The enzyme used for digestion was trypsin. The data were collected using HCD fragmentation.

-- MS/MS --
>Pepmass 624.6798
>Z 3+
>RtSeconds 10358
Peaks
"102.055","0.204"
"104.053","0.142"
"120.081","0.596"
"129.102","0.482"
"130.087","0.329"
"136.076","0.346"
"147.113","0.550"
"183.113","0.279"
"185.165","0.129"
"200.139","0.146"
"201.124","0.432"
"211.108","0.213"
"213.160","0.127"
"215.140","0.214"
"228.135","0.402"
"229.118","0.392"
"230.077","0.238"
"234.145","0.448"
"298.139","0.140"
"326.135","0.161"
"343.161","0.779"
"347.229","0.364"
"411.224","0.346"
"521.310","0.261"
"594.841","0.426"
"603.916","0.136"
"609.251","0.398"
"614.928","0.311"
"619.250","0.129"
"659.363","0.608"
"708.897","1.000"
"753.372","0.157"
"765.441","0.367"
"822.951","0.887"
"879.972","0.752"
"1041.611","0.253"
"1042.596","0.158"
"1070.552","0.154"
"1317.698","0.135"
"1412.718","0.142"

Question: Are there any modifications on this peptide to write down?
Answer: No modification to report.

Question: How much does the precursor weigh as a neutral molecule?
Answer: Taking the proton mass 1.00728 off the m/z and then multiplying by 3 gives 1871.018 Da.

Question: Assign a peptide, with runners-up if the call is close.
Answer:
* INDLVEFPVRNLDLSK, 99%

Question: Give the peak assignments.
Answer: y12^2 at 708.897; y14^2 at 822.951; b3 at 343.161; y15^2 at 879.972; y11^2 at 659.363; F immonium at 120.081; y1 at 147.113; y1-H2O at 129.102; y2 at 234.145; int LS at 201.124; y10^2 at 594.841; b2 at 228.135; int DL at 229.118; y13^2 at 765.441; y3 at 347.229; y1-NH3 at 130.087; int LS-H2O at 183.113; y9^2 at 521.310; y9 at 1041.611; int ND at 230.077; b2-NH3 at 211.108; E immonium at 102.055; b3-NH3 at 326.135; a2 at 200.139; int LV-CO at 185.165; int LV at 213.160

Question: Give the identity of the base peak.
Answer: m/z 708.897 is due to y12^2, that is, the last 12 residues (VEFPVRNLDLSK), charge 2+.

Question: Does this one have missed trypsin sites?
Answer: Missed cleavage count: 1; located after R10.

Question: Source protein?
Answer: Ubiquitin carboxyl-terminal hydrolase 19 (USP19, O94966), residues 1121 to 1136.

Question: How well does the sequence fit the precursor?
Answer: theoretical_mz=624.6790; error=+1.2 ppm.